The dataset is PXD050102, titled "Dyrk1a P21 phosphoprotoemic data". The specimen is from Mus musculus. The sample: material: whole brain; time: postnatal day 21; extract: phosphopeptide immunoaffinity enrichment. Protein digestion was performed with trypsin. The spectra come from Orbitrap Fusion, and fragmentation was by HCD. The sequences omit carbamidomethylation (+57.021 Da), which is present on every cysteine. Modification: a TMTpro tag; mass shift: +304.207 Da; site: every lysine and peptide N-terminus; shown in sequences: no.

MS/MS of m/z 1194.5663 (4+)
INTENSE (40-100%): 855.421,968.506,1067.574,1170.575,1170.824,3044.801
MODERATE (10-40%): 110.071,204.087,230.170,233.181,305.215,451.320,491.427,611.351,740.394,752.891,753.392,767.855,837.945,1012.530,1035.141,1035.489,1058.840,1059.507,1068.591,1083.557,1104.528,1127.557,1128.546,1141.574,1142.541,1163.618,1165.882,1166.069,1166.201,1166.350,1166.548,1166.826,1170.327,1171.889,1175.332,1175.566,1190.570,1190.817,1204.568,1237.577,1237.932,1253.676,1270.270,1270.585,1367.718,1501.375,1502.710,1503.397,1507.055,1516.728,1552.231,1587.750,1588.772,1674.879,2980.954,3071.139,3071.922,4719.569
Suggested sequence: TQSIYDDKN(+0.98)HRES(+79.97)NSNQCVYAAHNSVVIDECK
Certainty: fairly confident
PTMs: deamidation on N9 and phosphorylation on S13
Elemental formula: C179[13C]21H316N51[15N]6O71PS2
Theoretical neutral mass: 4774.2574 Da
Share of listed intensity explained: 36%
Cleavages seen: 12 of 31
Precursor neutral mass: 4774.236 Da
Peak identities: 451.320 [y1+ +K], 611.351 [y2+ +C], 740.394 [y3+ +E], 855.421 [y4+ +D], 968.506 [y5+ +I], 1067.574 [y6+ +V], 1253.676 [y8+ +SV], 1367.718 [y9+ +N], 752.891 [y10++ +H], 1012.530 [b6+], 1127.557 [b7+ +D], 1674.879 [b9+ +KN(+0.98)], 837.945 [b9++], 1190.570 [y18-H2O++], 1083.557 [b13-H3PO4++], 110.071 [imm(H)], 305.215 [tag ion], 753.392 [y10++ isotope]